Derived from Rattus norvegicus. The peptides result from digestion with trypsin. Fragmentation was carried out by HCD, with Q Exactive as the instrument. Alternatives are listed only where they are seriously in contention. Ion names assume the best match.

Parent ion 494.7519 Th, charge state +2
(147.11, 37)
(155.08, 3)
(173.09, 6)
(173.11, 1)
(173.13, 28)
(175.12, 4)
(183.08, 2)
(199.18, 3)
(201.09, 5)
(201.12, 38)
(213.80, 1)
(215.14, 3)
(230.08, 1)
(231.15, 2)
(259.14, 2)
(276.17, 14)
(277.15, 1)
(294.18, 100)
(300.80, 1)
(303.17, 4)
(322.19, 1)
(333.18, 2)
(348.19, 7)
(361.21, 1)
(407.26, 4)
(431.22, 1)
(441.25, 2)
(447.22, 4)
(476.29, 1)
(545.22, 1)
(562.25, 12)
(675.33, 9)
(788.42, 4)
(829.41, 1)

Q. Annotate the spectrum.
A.
147.11: y1
173.09: a2
183.08: b2-H2O
201.09: b2
333.18: y3
447.22: y4
545.22: y5-NH3
562.25: y5
675.33: y6
788.42: y7

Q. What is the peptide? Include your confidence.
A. EALIDNGEK
Reliability: 99%

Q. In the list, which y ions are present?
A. y1, y3, y4, y5, y6 and y7.

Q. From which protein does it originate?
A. Cytochrome P450 2C7 (Cyp2c7, P05179), residues 85 to 93; the same sequence is also encoded elsewhere (other genes: 5).

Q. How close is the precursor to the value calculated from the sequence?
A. The theoretical value, m/z 494.7509, yields a relative error of +2.0 ppm.